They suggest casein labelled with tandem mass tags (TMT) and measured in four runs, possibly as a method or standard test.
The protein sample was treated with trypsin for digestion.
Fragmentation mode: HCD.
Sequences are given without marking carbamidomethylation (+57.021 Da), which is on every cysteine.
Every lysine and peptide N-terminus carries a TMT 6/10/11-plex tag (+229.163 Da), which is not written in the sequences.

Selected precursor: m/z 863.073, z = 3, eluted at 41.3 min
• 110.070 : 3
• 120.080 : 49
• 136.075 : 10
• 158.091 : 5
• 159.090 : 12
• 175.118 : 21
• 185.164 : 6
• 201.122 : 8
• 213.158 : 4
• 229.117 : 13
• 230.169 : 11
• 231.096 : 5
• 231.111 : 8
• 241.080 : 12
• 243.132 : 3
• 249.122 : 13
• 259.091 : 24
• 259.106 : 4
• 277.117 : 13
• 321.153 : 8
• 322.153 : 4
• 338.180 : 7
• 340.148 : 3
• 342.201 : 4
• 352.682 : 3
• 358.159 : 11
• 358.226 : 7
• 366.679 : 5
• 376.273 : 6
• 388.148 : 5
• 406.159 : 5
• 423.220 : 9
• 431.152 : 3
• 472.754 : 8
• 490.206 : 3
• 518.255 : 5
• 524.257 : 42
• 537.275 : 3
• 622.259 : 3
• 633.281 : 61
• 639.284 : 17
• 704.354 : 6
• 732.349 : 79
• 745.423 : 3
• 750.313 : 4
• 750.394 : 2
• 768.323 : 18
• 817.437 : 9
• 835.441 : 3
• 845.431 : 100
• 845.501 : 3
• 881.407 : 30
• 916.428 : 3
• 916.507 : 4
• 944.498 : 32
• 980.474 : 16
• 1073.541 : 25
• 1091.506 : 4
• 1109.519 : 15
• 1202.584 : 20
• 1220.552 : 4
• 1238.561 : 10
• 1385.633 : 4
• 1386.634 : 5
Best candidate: QCDVLVEEFEEVIEDWYR
Probability correct: 0.99
Alternatives: nothing close
Mods: only the fixed ones | Formula: C113[13C]4H172N25[15N]O38S | Explained intensity: 92% | Cleavages seen: 17 of 17 | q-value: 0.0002
Ions assigned:
845.431 → b5
732.349 → b4
633.281 → b3
120.080 → imm. F
524.257 → y3
944.498 → b6
881.407 → y6
1073.541 → b7
259.091 → int EE
175.118 → y1
1202.584 → b8
768.323 → y5
639.284 → y4
980.474 → y7
1109.519 → y8
277.117 → int EF
249.122 → int EF-CO
229.117 → int VE
241.080 → int EE-H2O
159.090 → imm. W
358.159 → int VEE
230.169 → cleaved tag
136.075 → imm. Y
1238.561 → y9
817.437 → a5
321.153 → y2-NH3
201.122 → int VE-CO
338.180 → y2
358.226 → b1
185.164 → int VL-CO
704.354 → a4
406.159 → int EEF
518.255 → b2
158.091 → y1-NH3
231.096 → int EE-CO
1386.634 → y10 isotope
388.148 → int EEF-H2O
1091.506 → y8-H2O
1385.633 → y10
916.507 → a6
259.106 → int EF-H2O
750.313 → y5-H2O
342.201 → int LVE
1220.552 → y9-H2O
213.158 → int VL
340.148 → int VEE-H2O
431.152 → int EDW
243.132 → int IE
622.259 → y4-NH3